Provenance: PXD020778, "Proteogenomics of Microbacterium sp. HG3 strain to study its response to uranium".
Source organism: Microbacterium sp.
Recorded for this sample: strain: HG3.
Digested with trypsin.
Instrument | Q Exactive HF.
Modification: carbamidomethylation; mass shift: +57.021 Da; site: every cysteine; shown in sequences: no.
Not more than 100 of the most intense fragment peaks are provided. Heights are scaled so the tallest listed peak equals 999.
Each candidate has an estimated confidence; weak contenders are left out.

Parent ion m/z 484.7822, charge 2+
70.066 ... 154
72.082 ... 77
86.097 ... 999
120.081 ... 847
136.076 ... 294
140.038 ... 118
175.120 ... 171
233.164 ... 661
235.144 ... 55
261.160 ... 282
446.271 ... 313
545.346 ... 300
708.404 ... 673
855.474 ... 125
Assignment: LFYVGITR (0.99)
Elemental formula: C47H73N11O11
Intensity explained: 94%
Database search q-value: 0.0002
Order not shown by the fragments: G5-T7
Fragment matches:
ion	m/z
immonium L/I	86.10
immonium F	120.08
y6	708.40
a2	233.16
y4	446.27
y5	545.35
immonium Y	136.08
b2	261.16
y1	175.12
y7	855.47
immonium V	72.08